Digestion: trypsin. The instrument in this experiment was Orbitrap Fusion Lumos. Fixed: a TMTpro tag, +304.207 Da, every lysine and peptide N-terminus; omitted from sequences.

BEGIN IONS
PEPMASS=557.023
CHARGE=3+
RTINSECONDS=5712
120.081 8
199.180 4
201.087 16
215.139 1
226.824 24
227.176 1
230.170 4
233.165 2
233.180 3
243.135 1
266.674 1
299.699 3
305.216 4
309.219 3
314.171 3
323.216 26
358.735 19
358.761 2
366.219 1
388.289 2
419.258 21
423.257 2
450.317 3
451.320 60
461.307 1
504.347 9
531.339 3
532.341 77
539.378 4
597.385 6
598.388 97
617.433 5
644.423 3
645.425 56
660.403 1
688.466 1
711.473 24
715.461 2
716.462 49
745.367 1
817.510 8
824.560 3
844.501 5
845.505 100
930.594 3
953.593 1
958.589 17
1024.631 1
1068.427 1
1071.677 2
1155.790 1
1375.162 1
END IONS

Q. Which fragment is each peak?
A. 451.320: y1 +K; 598.388: y2 +F; 299.699: y2 2+; 711.473: y3 +L; 824.560: y4 +L; 953.593: y5 +E; 1024.631: y6 +A; 419.258: b1 +N; 532.341: b2 +L; 645.425: b3 +I; 716.462: b4 +A; 845.505: b5 +E; 958.589: b6 +L; 1071.677: b7 +L; 504.347: a2; 617.433: a3; 688.466: a4; 817.510: a5; 930.594: a6; 199.180: internal LI-CO; 201.087: internal AE; 215.139: internal EL-CO; 227.176: internal LI; 243.135: internal EL; 314.171: internal IAE; 120.081: imm F; 305.216: cleaved tag

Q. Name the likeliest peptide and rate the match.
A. NLIAELLFK
Est. probability: 0.99

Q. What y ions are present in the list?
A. y1, y2, y3, y4, y5 and y6.

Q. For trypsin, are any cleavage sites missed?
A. Missed cleavages: none.

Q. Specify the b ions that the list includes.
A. b1, b2, b3, b4, b5, b6 and b7.

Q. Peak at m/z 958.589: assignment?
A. m/z 958.589 is b6: the first 6 residues (NLIAEL), charge 1+.